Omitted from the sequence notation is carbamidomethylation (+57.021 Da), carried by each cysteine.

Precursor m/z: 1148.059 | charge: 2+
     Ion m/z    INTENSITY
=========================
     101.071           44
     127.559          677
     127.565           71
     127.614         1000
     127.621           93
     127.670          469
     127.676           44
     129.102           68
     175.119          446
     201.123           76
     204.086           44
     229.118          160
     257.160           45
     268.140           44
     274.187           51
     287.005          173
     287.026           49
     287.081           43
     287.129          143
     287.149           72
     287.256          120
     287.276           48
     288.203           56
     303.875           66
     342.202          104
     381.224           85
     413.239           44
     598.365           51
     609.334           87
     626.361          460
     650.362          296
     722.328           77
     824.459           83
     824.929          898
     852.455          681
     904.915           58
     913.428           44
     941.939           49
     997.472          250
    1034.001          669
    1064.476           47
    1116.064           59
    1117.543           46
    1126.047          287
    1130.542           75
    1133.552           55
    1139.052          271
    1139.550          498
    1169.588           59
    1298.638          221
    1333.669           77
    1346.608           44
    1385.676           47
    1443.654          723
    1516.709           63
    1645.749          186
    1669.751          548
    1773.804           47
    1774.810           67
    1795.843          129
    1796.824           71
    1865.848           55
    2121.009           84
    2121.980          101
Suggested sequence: VELAGRPEPGYESMEQFTVR (prob. 99%)
Modifications: none
Molecular formula: C100H155N27O33S
Matched intensity: 56%
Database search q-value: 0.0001
Organism: Homo sapiens
Residues whose order the peaks leave open: V1-E2, P7-E8, G10-Y11, F17-T18
Fragment ions: y12 at 1443.654, b8 at 852.455, y18^2+ at 1034.001, y14 at 1669.751, p-NH3^2+ at 1139.550, b6 at 626.361, y1 at 175.119, y5 at 650.362, p-H2O^2+ at 1139.052, y8 at 997.472, b12 at 1298.638, b15 at 1645.749, b2 at 229.118, b3 at 342.202, b6-NH3 at 609.334, b19 at 2121.009, a8 at 824.459, y12^2+ at 722.328, a2 at 201.123, b16 M+1 at 1774.810, b14 at 1516.709, b11 at 1169.588, y15-NH3^2+ at 904.915, y16-NH3 at 1865.848, a6 at 598.365, y2 at 274.187, y16^2+ at 941.939, b16 at 1773.804, b13 at 1385.676, y2-NH3 at 257.160, y11 at 1346.608, imm Q at 101.071, b4 at 413.239, y15^2+ at 913.428

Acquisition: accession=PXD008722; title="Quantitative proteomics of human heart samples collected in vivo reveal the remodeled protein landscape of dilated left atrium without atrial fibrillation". Sample organism: Homo sapiens. The sample: material: right atrium biopsy; clinical group: mitral valve regurgitation; fraction: 10. The protease here was trypsin. Spectra were recorded on Q Exactive using HCD fragmentation.